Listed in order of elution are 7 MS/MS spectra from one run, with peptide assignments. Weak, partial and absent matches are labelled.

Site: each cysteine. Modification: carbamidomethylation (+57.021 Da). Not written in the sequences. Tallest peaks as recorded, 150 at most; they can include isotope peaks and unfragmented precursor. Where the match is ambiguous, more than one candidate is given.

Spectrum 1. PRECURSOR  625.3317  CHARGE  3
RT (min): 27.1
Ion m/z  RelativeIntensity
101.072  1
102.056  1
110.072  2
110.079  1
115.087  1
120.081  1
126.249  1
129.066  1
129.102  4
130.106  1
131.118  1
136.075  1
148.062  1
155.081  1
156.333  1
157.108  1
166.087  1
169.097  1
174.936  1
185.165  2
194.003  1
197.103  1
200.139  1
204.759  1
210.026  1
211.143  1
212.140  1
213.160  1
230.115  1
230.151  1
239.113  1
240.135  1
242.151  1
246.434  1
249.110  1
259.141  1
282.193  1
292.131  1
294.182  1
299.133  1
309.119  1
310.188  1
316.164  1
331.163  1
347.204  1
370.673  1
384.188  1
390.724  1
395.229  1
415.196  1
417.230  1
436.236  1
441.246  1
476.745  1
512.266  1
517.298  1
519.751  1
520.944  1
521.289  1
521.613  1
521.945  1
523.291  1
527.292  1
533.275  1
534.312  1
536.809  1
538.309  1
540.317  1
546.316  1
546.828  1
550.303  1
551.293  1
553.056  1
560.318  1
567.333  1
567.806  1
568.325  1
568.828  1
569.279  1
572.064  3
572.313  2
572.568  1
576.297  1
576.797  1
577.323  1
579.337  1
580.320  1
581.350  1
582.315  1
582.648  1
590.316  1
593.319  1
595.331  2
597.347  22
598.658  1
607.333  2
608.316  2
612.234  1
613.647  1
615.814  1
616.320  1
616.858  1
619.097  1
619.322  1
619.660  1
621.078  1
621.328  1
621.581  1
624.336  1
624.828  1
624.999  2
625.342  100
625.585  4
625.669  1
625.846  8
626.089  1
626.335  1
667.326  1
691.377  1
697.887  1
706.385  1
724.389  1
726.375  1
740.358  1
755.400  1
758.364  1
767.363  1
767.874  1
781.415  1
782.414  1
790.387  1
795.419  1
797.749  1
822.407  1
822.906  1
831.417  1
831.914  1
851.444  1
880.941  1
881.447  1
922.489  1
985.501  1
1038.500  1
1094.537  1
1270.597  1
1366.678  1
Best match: IVKSQHSGN[Deamidated]AQVTQTKF - likely; alternatively IVKSQ[Deamidated]HSGNAQVTQTKF - unlikely
Localization is not certain.
Species: Homo sapiens
What each peak is, taking the likeliest candidate:
166.087 y1
294.182 y2
395.229 y3
523.291 y4
922.489 y8
1094.537 y10
767.363 y14 2+
831.417 y15 2+
880.941 y16 2+
213.160 b2
347.204 b6 2+
390.724 b7 2+
476.745 b9 2+
512.266 b10 2+
576.297 b11 2+
706.385 y6-NH3
417.230 y7-H2O 2+
758.364 y14-H2O 2+
822.407 y15-H2O 2+
185.165 a2
619.322 precursor-H2O 3+
619.660 precursor-NH3 3+
101.072 immonium Q
110.072 immonium H
120.081 immonium F
576.797 b11 2+ iso1
822.906 y15-H2O 2+ iso1
831.914 y15 2+ iso1
881.447 y16 2+ iso1

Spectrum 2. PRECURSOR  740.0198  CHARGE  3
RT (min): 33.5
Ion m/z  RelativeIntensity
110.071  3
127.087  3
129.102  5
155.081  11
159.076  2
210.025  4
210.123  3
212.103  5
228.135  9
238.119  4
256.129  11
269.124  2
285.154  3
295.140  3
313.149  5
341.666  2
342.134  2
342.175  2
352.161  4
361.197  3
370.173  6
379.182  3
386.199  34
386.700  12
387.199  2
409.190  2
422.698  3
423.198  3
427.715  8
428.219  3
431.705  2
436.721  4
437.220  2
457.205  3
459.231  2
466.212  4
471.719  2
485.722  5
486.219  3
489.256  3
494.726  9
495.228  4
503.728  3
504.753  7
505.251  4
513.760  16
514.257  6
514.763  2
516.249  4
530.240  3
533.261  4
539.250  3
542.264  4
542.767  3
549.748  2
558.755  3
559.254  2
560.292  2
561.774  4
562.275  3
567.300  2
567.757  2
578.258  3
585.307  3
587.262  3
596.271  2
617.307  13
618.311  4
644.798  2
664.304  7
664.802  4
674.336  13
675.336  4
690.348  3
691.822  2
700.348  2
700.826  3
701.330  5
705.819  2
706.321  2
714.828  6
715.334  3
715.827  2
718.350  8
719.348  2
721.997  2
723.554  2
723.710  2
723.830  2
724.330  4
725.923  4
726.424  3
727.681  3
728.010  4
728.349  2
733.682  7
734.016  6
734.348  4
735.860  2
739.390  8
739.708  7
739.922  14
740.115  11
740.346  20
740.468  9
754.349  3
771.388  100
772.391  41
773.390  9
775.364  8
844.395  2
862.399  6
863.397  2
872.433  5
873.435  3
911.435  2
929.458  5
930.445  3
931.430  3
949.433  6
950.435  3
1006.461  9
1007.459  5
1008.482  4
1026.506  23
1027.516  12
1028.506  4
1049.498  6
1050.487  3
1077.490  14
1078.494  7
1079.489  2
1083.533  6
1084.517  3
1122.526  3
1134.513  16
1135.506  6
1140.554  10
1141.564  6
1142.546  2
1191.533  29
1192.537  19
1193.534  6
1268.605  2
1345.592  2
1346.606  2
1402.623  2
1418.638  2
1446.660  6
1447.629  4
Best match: RGSGTGTTGSSGAGGPGTPGGAQRW with an M+1 precursor - confident
Species: Homo sapiens
What each peak is:
361.197 y2
489.256 y3
560.292 y4
674.336 y6
771.388 y7
386.199 y7 2+
872.433 y8
436.721 y8 2+
929.458 y9
1026.506 y10
513.760 y10 2+
1083.533 y11
542.264 y11 2+
1140.554 y12
1268.605 y14
930.445 y21 2+
459.231 b5
516.249 b6
617.307 b7
718.350 b8
775.364 b9
862.399 b10
431.705 b10 2+
949.433 b11
1006.461 b12
503.728 b12 2+
1077.490 b13
539.250 b13 2+
1134.513 b14
567.757 b14 2+
1191.533 b15
596.271 b15 2+
644.798 b16 2+
1345.592 b17
1446.660 b18
723.830 b18 2+
427.715 y8-H2O 2+
911.435 y9-H2O
504.753 y10-H2O 2+
533.261 y11-H2O 2+
1122.526 y12-H2O
561.774 y12-H2O 2+
701.330 b8-NH3
379.182 b9-H2O 2+
844.395 b10-H2O
422.698 b10-H2O 2+
931.430 b11-H2O
466.212 b11-H2O 2+
494.726 b12-H2O 2+
530.240 b13-H2O 2+
558.755 b14-H2O 2+
587.262 b15-H2O 2+
664.304 b17-H2O 2+
714.828 b18-H2O 2+
690.348 a8
1049.498 a13
733.682 precursor-H2O 3+
127.087 int. GP-CO
155.081 int. GP
159.076 int. GT
212.103 int. GGP
238.119 int. PGT-H2O
256.129 int. PGT
269.124 int. GGPG
313.149 int. GPGT
567.300 int. PGGAQR
386.700 y7 2+ iso1
387.199 y7 2+ iso2
423.198 b10-H2O 2+ iso1
428.219 y8-H2O 2+ iso1
437.220 y8 2+ iso1
495.228 b12-H2O 2+ iso1
505.251 y10-H2O 2+ iso1
514.257 y10 2+ iso1
514.763 y10 2+ iso2
542.767 y11 2+ iso1
559.254 b14-H2O 2+ iso1
562.275 y12-H2O 2+ iso1
618.311 b7 iso1
664.802 b17-H2O 2+ iso1
675.336 y6 iso1
715.334 b18-H2O 2+ iso1
719.348 b8 iso1
724.330 b18 2+ iso1
734.016 precursor-H2O 3+ iso1
734.348 precursor-H2O 3+ iso2
772.391 y7 iso1
773.390 y7 iso2
863.397 b10 iso1
873.435 y8 iso1
950.435 b11 iso1
1007.459 b12 iso1
1027.516 y10 iso1
1078.494 b13 iso1
1079.489 b13 iso2
1135.506 b14 iso1
1141.564 y12 iso1
1192.537 b15 iso1
1193.534 b15 iso2
1346.606 b17 iso1

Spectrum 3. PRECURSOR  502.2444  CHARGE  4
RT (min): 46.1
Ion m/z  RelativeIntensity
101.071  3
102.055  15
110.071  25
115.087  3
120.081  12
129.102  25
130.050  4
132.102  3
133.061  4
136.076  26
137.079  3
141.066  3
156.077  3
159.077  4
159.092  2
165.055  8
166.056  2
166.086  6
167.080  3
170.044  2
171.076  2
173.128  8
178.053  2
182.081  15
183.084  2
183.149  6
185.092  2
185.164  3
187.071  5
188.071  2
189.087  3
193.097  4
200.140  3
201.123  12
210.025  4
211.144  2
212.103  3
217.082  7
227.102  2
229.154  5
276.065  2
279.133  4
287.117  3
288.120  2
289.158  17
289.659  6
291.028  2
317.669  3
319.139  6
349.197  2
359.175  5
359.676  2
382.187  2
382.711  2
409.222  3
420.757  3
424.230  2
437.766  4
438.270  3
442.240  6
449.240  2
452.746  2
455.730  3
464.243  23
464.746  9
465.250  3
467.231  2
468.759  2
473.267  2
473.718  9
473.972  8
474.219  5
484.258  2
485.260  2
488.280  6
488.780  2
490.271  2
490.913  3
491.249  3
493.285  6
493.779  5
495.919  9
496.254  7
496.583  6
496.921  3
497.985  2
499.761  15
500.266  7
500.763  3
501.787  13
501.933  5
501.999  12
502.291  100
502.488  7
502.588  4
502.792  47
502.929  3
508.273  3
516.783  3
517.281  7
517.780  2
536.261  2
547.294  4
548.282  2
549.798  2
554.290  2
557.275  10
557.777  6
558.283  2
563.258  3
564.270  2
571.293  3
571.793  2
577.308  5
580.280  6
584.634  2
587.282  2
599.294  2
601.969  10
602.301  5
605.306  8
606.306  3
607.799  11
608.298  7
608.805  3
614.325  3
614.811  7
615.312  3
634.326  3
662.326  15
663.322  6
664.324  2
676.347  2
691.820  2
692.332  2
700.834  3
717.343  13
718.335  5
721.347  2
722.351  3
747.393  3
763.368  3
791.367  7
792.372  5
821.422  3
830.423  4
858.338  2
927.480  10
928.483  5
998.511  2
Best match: DLRGYGETDAPIHRQNY with an M+1 precursor - confident
Species: Homo sapiens
What each peak is:
182.081 y1
580.280 y4
717.343 y5
359.175 y5 2+
830.423 y6
927.480 y7
464.243 y7 2+
998.511 y8
499.761 y8 2+
557.275 y9 2+
607.799 y10 2+
700.834 y12 2+
442.240 b4
605.306 b5
662.326 b6
791.367 b7
563.258 y4-NH3
455.730 y7-NH3 2+
691.820 y12-H2O 2+
424.230 b4-H2O
201.123 a2
577.308 a5
634.326 a6
763.368 a7
288.120 int. GET
101.071 immonium Q
102.055 immonium E
110.071 immonium H
136.076 immonium Y
137.079 immonium Y iso1
183.084 y1 iso1
359.676 y5 2+ iso1
464.746 y7 2+ iso1
465.250 y7 2+ iso2
500.266 y8 2+ iso1
500.763 y8 2+ iso2
557.777 y9 2+ iso1
558.283 y9 2+ iso2
606.306 b5 iso1
608.298 y10 2+ iso1
608.805 y10 2+ iso2
792.372 b7 iso1
928.483 y7 iso1

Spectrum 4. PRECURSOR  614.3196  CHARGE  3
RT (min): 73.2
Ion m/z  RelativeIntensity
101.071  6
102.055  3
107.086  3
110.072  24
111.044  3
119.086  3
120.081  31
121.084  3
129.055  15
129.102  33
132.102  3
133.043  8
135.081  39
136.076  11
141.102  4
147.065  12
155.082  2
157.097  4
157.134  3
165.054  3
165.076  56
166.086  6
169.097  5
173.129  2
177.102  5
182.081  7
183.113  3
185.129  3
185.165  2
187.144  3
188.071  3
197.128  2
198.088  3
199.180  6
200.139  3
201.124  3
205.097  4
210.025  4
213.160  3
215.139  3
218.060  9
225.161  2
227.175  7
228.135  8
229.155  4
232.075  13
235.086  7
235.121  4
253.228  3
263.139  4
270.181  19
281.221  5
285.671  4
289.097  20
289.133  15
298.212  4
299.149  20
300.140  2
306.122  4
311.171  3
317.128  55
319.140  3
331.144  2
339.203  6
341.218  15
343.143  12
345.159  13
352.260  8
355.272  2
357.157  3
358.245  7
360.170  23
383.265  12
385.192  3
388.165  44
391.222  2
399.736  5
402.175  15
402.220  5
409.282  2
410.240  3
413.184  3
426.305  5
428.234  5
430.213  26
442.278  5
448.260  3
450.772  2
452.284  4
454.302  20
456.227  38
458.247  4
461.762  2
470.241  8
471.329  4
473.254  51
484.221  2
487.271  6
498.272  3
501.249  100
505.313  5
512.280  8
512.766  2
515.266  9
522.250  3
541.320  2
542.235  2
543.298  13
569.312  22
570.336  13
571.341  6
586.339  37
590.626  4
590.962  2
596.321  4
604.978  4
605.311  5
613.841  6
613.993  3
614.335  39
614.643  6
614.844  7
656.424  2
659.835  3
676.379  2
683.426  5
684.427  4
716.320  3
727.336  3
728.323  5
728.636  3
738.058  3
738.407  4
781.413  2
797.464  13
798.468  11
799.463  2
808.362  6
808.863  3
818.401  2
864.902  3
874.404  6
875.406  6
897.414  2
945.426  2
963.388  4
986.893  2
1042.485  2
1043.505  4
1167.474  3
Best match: TRAIQINPAFADAHSN[Deamidated]L with an M+1 precursor - unlikely; alternatively TRAIQINPAFADAHSNL with an M+2 precursor - unlikely
A deamidated peptide is hard to tell from a heavier isotope of the unmodified one.
What each peak is, taking the likeliest candidate:
132.102 y1
728.323 y7
875.406 y8
522.250 y10 2+
442.278 b4
570.336 b5
285.671 b5 2+
683.426 b6
797.464 b7
101.071 immonium Q
110.072 immonium H
120.081 immonium F
121.084 immonium F iso1
571.341 b5 iso1
684.427 b6 iso1
798.468 b7 iso1

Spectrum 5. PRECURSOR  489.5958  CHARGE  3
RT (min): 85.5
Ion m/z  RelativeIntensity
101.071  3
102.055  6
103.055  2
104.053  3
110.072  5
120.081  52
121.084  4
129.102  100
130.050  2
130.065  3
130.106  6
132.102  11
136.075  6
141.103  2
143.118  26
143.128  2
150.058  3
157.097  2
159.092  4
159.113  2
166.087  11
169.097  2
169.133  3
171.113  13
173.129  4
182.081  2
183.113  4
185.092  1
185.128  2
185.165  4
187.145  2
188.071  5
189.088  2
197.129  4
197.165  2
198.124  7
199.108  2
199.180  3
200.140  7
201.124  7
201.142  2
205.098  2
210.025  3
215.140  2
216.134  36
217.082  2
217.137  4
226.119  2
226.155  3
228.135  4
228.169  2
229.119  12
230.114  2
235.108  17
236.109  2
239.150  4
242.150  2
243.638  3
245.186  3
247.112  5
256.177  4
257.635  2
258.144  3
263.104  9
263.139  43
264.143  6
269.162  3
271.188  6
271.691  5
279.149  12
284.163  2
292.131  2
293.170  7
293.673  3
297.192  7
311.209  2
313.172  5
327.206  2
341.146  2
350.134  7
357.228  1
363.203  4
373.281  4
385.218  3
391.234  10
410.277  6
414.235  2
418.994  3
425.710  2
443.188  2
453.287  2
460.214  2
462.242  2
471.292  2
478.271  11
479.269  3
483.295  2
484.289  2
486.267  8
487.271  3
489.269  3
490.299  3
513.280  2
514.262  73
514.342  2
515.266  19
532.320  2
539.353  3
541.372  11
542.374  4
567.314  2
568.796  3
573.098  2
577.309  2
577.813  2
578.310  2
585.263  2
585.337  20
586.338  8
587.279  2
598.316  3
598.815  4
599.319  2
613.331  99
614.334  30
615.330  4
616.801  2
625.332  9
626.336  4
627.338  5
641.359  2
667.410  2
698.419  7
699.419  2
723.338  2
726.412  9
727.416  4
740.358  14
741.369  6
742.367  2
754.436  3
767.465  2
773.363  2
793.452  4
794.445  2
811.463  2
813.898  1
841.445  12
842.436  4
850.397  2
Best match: VREEVIDFSKPF with an M+1 precursor - confident
What each peak is:
166.087 y1
263.139 y2
391.234 y3
478.271 y4
625.332 y5
313.172 y5 2+
740.358 y6
256.177 b2
385.218 b3
514.262 b4
257.635 b4 2+
613.331 b5
726.412 b6
841.445 b7
723.338 y6-NH3
239.150 b2-NH3
120.081 b2-NH3 2+
357.228 a3
486.267 a4
585.337 a5
698.419 a6
198.124 int. SK-H2O
201.124 int. EV-CO
216.134 int. SK
226.155 int. KP
229.119 int. EV
235.108 int. FS
263.104 int. DF
350.134 int. DFS
363.203 int. FSK
102.055 immonium E
217.137 int. SK iso1
236.109 int. FS iso1
264.143 y2 iso1
487.271 a4 iso1
515.266 b4 iso1
586.338 a5 iso1
614.334 b5 iso1
626.336 y5 iso1
699.419 a6 iso1
727.416 b6 iso1

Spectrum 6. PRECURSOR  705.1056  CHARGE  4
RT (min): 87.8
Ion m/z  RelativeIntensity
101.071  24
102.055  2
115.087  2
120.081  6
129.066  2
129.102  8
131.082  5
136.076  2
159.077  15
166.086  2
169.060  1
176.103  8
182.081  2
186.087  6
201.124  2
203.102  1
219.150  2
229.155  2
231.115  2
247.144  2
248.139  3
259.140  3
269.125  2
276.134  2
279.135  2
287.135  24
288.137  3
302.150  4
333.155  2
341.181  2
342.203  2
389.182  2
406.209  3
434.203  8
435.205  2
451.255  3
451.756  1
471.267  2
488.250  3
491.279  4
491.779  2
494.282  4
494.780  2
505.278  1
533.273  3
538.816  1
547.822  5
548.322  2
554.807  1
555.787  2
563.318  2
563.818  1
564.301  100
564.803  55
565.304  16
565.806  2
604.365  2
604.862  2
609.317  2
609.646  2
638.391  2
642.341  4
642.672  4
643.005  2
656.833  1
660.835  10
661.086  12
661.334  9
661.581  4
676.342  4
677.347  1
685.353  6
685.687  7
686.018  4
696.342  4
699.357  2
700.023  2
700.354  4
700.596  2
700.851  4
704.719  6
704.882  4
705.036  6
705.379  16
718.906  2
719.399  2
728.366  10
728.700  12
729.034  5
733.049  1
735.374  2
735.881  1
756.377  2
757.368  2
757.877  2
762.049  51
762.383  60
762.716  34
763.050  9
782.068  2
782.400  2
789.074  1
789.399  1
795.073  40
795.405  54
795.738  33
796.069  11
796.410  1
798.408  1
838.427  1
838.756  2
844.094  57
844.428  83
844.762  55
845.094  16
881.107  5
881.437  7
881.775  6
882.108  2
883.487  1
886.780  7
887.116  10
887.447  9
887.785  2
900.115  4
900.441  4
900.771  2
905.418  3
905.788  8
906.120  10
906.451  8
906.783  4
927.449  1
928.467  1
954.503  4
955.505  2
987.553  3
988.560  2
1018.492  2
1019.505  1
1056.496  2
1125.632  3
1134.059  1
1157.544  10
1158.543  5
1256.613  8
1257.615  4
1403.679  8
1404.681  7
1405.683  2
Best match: TGQFVTEEVAREQVDPERSSRLPW with an M+1 precursor - confident
Species: Homo sapiens
What each peak is:
302.150 y2
451.255 y7 2+
564.301 y9 2+
735.374 y12 2+
609.317 y15 3+
642.341 y16 3+
685.353 y17 3+
728.366 y18 3+
762.049 y19 3+
795.073 y20 3+
844.094 y21 3+
886.780 y22 3+
905.788 y23 3+
159.077 b2
287.135 b3
434.203 b4
533.273 b5
883.487 y7-H2O
555.787 y9-NH3 2+
1134.059 y19-NH3 2+
269.125 b3-H2O
131.082 a2
259.140 a3
406.209 a4
505.278 a5
700.354 precursor-H2O 4+
700.596 precursor-NH3 4+
186.087 int. GQ
201.124 int. VT
219.150 int. FV-CO
247.144 int. FV
248.139 int. QF-CO
276.134 int. QF
333.155 int. GQF
101.071 immonium Q
102.055 immonium E
120.081 immonium F
288.137 b3 iso1
435.205 b4 iso1
451.756 y7 2+ iso1
564.803 y9 2+ iso1
565.304 y9 2+ iso2
565.806 y9 2+ iso3
642.672 y16 3+ iso1
643.005 y16 3+ iso2
685.687 y17 3+ iso1
686.018 y17 3+ iso2
700.851 precursor-NH3 4+ iso1
728.700 y18 3+ iso1
729.034 y18 3+ iso2
735.881 y12 2+ iso1
762.383 y19 3+ iso1
762.716 y19 3+ iso2
763.050 y19 3+ iso3
795.405 y20 3+ iso1
795.738 y20 3+ iso2
796.069 y20 3+ iso3
844.428 y21 3+ iso1
844.762 y21 3+ iso2
845.094 y21 3+ iso3
887.116 y22 3+ iso1
887.447 y22 3+ iso2
887.785 y22 3+ iso3
906.120 y23 3+ iso1
906.451 y23 3+ iso2
906.783 y23 3+ iso3

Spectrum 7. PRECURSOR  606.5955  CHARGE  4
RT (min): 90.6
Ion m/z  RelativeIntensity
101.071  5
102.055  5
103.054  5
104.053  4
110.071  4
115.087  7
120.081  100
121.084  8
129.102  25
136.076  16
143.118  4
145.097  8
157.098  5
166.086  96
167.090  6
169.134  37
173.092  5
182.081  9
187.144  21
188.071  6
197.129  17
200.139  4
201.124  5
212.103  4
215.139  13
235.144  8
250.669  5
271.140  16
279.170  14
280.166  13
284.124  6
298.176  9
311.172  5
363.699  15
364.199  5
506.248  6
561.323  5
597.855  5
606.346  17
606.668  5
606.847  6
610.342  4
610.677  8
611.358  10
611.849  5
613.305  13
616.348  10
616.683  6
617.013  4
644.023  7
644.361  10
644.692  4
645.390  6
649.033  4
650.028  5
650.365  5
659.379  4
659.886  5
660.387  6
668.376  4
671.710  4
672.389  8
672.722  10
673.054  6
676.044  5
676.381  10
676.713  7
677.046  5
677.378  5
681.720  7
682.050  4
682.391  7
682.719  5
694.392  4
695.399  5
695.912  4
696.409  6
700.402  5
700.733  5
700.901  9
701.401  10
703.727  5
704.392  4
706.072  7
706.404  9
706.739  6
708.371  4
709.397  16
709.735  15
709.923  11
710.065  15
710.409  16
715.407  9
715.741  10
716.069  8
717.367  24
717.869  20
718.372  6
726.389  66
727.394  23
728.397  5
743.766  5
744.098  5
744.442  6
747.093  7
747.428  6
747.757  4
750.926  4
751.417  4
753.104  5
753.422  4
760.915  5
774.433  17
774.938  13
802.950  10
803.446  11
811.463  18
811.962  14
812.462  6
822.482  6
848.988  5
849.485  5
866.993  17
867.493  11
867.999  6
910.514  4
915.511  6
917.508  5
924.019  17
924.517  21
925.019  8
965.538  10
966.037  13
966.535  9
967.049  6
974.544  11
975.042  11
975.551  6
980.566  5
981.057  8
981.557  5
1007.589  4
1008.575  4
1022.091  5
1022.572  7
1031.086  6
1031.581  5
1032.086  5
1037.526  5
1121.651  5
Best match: LGRVGQDPVLRQVEGKNPVTIF with an M+1 precursor - confident
Species: Homo sapiens
What each peak is:
166.086 y1
279.170 y2
616.348 y11 2+
694.392 y12 2+
750.926 y13 2+
848.988 y15 2+
751.417 y20 3+
611.358 b6
726.389 b7
363.699 b7 2+
660.387 b12 2+
709.923 b13 2+
774.433 b14 2+
802.950 b15 2+
866.993 b16 2+
924.019 b17 2+
1022.091 b19 2+
681.720 b19 3+
715.407 b20 3+
753.104 b21 3+
708.371 b7-H2O
700.901 b13-H2O 2+
701.401 b13-NH3 2+
915.511 b17-NH3 2+
143.118 a2
606.346 precursor 4+
129.102 int. VG-CO
157.098 int. VG
169.134 int. PV-CO
187.144 int. TI-CO
197.129 int. PV
201.124 int. VT
212.103 int. NP
215.139 int. TI
280.166 int. PVT-H2O
298.176 int. PVT
311.172 int. NPV
101.071 immonium Q
102.055 immonium E
120.081 immonium F
121.084 immonium F iso1
167.090 y1 iso1
364.199 b7 2+ iso1
682.050 b19 3+ iso1
715.741 b20 3+ iso1
716.069 b20 3+ iso2
727.394 b7 iso1
728.397 b7 iso2
774.938 b14 2+ iso1
803.446 b15 2+ iso1
849.485 y15 2+ iso1
867.493 b16 2+ iso1
867.999 b16 2+ iso2
924.517 b17 2+ iso1
925.019 b17 2+ iso2

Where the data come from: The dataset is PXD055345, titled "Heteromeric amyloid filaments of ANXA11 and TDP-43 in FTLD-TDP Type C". Sample from Homo sapiens. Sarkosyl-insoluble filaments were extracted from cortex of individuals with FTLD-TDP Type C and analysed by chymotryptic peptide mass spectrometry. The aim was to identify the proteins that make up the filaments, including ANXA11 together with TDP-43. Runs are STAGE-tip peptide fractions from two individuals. The sample: material: prefrontal cortex, sarkosyl-insoluble filament extract; clinical group: FTLD-TDP type C; extract: sarkosyl-insoluble, chymotrypsin digest; fraction: 3. Enzyme used for proteolysis: chymotrypsin. The fragmentation method was HCD, and the measurements were made on Q Exactive Plus.